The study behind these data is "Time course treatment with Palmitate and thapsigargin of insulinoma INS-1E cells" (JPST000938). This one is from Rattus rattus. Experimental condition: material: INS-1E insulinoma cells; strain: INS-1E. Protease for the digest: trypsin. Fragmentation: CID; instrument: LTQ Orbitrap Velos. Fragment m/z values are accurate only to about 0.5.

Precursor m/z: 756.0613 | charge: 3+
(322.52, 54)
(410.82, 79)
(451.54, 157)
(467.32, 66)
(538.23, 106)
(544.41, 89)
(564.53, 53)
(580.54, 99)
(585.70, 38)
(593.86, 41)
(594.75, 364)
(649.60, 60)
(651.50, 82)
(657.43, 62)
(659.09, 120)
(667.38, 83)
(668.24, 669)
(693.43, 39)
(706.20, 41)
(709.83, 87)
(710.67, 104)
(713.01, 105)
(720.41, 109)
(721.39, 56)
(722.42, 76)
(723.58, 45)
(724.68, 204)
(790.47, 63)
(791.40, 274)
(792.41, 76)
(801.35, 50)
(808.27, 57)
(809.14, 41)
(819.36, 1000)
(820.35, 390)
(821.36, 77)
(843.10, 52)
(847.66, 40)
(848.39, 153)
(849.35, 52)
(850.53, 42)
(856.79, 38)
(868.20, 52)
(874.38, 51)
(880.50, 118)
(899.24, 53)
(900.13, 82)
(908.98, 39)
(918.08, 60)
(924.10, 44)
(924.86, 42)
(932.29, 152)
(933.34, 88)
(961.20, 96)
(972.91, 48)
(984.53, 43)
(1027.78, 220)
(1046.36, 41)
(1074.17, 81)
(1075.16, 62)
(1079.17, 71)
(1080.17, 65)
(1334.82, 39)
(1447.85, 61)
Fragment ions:
651.50: y5+
722.42: y6+ +A
819.36: y7+ +P
932.29: y8+ +L
709.83: y12++
720.41: b4+
791.40: b5+ +A
848.39: b6+ +G
594.75: b9++ +PEL
1334.82: b10+ +M(+15.99)
668.24: b10++
1447.85: b11+ +L
724.68: b11++
972.91: b16++
801.35: y7-H2O+
659.09: b10-H2O++
721.39: b4+ isotope
723.58: y6+ isotope
792.41: b5+ isotope
820.35: y7+ isotope
849.35: b6+ isotope
933.34: y8+ isotope
Interpretation: (+304.21)-TQDAAGPELM(+15.99)LPASIEFR, near certain
Elemental formula: C92[13C]7H160N25[15N]O32S
Mass error: +0.1 ppm
Bonds covered: 9 of 17
Order not fixed by the main ion series: T1-A4, P7-L9, S14-E16, F17-R18